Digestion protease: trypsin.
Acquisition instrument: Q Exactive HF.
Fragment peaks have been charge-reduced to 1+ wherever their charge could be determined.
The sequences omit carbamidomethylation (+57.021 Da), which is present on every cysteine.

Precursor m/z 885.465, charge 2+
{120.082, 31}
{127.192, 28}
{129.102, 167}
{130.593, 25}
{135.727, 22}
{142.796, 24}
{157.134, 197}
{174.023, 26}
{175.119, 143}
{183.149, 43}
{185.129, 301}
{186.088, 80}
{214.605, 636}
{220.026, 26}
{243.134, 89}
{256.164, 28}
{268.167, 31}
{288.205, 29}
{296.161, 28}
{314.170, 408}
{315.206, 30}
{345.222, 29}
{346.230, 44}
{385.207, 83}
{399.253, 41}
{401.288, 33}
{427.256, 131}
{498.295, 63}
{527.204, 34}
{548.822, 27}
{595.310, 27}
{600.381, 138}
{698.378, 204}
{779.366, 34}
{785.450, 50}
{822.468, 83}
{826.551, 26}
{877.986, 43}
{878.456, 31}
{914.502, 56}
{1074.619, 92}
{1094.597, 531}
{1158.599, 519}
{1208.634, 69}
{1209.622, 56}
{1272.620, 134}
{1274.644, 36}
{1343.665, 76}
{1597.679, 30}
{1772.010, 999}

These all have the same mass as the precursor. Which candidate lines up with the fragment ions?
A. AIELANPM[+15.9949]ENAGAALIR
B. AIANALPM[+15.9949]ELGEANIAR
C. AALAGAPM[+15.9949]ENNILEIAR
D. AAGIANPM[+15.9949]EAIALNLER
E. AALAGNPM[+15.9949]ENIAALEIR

Choice A, AIELANPM[+15.9949]ENAGAALIR. Matched fragment ions of the b and y series: 13 for A, 3 for B, 2 for C, 2 for D and 4 for E.

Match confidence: 99%
Peak annotations: 175.119 (y1) | 288.205 (y2) | 401.288 (y3) | 600.381 (y6) | 785.450 (y8) | 914.502 (y9) | 1158.599 (y11) | 1272.620 (y12) | 1343.665 (y13) | 185.129 (b2) | 314.170 (b3) | 427.256 (b4) | 498.295 (b5) | 1094.597 (y11-CH4SO) | 1208.634 (y12-CH4SO) | 296.161 (b3-H2O) | 595.310 (b6-NH3) | 157.134 (a2) | 256.164 (AAL internal)